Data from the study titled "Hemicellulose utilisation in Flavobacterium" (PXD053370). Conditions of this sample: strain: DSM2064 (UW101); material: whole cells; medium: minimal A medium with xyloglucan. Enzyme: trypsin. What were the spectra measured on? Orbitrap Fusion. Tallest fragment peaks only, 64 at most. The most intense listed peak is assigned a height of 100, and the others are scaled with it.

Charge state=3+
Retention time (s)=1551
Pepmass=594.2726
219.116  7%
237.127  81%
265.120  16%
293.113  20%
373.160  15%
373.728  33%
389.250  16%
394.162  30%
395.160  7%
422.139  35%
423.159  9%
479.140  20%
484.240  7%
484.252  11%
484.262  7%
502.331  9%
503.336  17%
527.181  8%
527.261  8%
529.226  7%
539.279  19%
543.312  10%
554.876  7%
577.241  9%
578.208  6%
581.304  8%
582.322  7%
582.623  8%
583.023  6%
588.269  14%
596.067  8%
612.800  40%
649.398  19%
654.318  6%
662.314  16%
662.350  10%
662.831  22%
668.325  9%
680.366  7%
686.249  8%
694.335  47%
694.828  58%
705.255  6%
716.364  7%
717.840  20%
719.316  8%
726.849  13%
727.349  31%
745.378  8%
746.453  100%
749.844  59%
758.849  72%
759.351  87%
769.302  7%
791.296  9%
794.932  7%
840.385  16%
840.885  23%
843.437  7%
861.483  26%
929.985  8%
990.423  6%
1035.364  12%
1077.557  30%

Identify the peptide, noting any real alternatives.
TYEYM[Oxidation]SEDPFLNKK, 99%

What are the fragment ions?
a2 (237.127), b2 (265.120), int. YE (293.113), y6++ (373.728), y3 (389.250), b3 (394.162), int. M[Oxidation]SED (479.140), y4 (502.331), int. EYM[Oxidation]S (527.181), y9++ (539.279), prec-H2O+++ (588.269), y10++ (612.800), y5 (649.398), b5-H2O (686.249), y11++ (694.335), y12-CH4SO++ (726.849), y6 (746.453), y12-H2O++ (749.844), y12++ (758.849), y12++ M+1 (759.351), b6 (791.296), y13++ (840.385), y13++ M+1 (840.885), y7 (861.483), b8 (1035.364), y9 (1077.557)

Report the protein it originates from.
Glycoside hydrolase family 3 protein (NU08_1758, A0A444W0M0, Flavobacterium anhuiense), residues 166 to 179 (not unique: other genes encoding it, 2).